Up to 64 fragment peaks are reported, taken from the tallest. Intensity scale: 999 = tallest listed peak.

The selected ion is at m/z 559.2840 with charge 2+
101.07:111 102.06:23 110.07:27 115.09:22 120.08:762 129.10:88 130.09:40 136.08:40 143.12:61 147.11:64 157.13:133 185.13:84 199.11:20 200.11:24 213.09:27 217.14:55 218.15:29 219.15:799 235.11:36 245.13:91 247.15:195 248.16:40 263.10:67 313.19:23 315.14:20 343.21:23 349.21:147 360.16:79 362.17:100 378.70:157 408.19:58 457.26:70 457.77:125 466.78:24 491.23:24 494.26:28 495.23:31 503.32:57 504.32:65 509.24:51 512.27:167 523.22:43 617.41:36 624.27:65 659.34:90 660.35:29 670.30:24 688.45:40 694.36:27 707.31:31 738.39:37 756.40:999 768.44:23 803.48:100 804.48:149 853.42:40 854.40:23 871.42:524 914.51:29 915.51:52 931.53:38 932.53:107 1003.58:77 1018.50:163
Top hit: VFDPFYTTK
Probability correct: 99%
Modified residues: none
Formula: C55H76N10O15
Calculated monoisotopic mass: 1116.5492 Da
Bonds covered: 8 of 8
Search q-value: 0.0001
From protein: histidine kinase (C3Y92_15615, A0A4P6I3U2)
Position in protein: 418-426
Measured neutral mass: 1116.553 Da
Order not fixed by the main ion series: none
Fragment annotation:
120.08 immonium F
129.10 y1-H2O
130.09 y1-NH3
136.08 immonium Y
147.11 y1
213.09 internal DP
217.14 internal PF-CO
219.15 a2
235.11 internal FD-CO
245.13 internal PF
247.15 b2
248.16 y2
263.10 internal FD
349.21 y3
360.16 internal FDP
362.17 b3
378.70 y6++
408.19 internal PFY
494.26 y4-H2O
509.24 internal PFYT
512.27 y4
523.22 internal DPFY
659.34 y5
738.39 y6-H2O
756.40 y6
853.42 y7-H2O
854.40 y7-NH3
871.42 y7
1018.50 y8

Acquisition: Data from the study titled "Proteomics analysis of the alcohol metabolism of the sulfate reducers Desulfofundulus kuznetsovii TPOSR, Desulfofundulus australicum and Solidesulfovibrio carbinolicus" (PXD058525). The sample: material: cells; genotype: wild type; treatment: electron donor: methanol; dose: 20 mM; medium: sulfate basal medium with cobalt and vitamin B12; time: mid-exponential phase. Proteolytic enzyme: trypsin. Acquisition: HCD on Orbitrap Exploris 480.